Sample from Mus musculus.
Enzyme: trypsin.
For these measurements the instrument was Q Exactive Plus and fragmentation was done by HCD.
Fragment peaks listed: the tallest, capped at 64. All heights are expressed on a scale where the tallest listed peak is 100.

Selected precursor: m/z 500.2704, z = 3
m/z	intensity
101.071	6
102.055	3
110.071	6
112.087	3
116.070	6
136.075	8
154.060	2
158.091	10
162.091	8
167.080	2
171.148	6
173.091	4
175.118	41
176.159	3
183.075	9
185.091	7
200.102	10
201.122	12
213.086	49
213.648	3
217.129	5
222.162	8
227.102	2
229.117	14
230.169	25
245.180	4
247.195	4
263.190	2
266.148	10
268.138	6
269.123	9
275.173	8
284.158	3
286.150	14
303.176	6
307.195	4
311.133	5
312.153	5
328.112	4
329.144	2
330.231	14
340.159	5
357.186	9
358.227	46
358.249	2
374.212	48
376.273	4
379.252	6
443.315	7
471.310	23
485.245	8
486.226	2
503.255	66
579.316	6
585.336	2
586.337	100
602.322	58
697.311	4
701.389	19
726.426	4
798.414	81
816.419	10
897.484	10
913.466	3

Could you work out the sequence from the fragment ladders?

With m/z 500.2704 and charge 3+, the precursor has a neutral mass of 1497.789 Da.

y series | from C-terminus | start H2O + H+ (19.018):
y1 175.118: +156.100 = R
y2 303.176: +128.058 = Q
y3 374.212: +71.036 = A
y4 503.255: +129.043 = E
y5 602.322: +99.067 = V
y6 701.389: +99.067 = V
y7 816.419: +115.030 = D
y8 913.466: +97.047 = P
The last y ion falls 585.33 short of MH+, which corresponds to unidentified residues

b-ion ladder, read starting at the N-terminus, from a single proton (1.007):
b1 358.227: +357.220 = Q with the terminal +229.16
b2 471.310: +113.083 = L/I
b3 586.337: +115.027 = D
b5 798.414: +212.077 = possibly D + P
b6 897.484: +99.070 = V

Answer: the peptide is (+229.16)-QIDPDVVEAQR, with calculated mass 1497.799 Da. The masses do not tell L from I, so that choice is not read from the ladders.

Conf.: 0.99
Matched peaks: b3 at 586.337 | b5 at 798.414 | y4 at 503.255 | y5 at 602.322 | internal DP at 213.086 | y3 at 374.212 | b1 at 358.227 | y1 at 175.118 | whole tag at 230.169 | b2 at 471.310 | y6 at 701.389 | y2-NH3 at 286.150 | a1 at 330.231 | internal ID at 229.117 | internal ID-CO at 201.122 | y7 at 816.419 | internal AQ at 200.102 | b6 at 897.484 | y1-NH3 at 158.091 | y3-NH3 at 357.186 | y4-H2O at 485.245 | a2 at 443.315 | internal DP-CO at 185.091 | Q immonium at 101.071 | y2 at 303.176 | internal PDV at 312.153 | internal EAQ-H2O at 311.133 | internal DPD at 328.112 | y8 at 913.466 | E immonium at 102.055 | R-NH3 immonium at 112.087 | y4-NH3 at 486.226 | internal EAQ at 329.144